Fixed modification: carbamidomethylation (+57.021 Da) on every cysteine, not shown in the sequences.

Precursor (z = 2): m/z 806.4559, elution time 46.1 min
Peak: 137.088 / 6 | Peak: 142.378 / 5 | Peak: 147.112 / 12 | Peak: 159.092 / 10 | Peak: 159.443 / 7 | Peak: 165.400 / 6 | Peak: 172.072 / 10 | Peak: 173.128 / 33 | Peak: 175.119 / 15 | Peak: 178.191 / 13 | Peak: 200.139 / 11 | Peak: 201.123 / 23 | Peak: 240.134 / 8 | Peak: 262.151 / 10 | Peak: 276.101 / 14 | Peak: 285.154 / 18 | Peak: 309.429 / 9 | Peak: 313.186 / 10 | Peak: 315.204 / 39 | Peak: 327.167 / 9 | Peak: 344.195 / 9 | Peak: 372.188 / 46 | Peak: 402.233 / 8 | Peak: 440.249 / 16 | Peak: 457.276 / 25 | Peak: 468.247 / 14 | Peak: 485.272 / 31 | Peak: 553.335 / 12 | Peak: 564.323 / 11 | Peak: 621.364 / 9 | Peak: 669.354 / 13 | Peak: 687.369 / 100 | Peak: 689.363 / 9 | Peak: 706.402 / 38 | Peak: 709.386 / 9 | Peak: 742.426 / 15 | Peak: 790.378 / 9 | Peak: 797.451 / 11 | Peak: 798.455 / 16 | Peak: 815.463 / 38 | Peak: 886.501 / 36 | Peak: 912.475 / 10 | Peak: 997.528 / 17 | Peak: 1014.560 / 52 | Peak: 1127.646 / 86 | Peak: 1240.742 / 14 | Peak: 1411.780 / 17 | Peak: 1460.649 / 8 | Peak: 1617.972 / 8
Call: SLGNILQAKPTSSPAK
Assignment confidence: 99%
Modified residues: none; Formula: C70H122N20O23; Theoretical neutral mass: 1610.8992 Da; Precursor error: -1.2 ppm; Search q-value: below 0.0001; Protein: Treacle protein (TCOF1, Q13428); Order not shown by the fragments: S1-L2, G3-N4, P10-S12, P14-A15
Fragment ions: 147.112 = y1; 172.072 = internal-GN; 173.128 = a2; 200.139 = y2-H2O; 201.123 = b2; 240.134 = b3-H2O; 285.154 = internal-LGN; 313.186 = internal-LQA; 315.204 = y3; 344.195 = a4; 372.188 = b4; 402.233 = y4; 457.276 = a5; 468.247 = b5-NH3; 485.272 = b5; 564.323 = y11++; 669.354 = y7-H2O; 687.369 = y7; 689.363 = b14-NH3++; 706.402 = y14++; 709.386 = b7-NH3; 797.451 = b8; 815.463 = y8; 886.501 = y9; 997.528 = y10-NH3; 1014.560 = y10; 1127.646 = y11; 1240.742 = y12; 1411.780 = y14

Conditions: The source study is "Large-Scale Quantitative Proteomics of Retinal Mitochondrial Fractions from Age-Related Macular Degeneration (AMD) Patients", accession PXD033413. The sample was taken from Homo sapiens. Conditions of this sample: material: retinal pigment epithelium, organelle-enriched fraction; clinical group: no AMD (Minnesota Grading System stage 1). The enzyme used for digestion was trypsin. MS used: Orbitrap Fusion Lumos.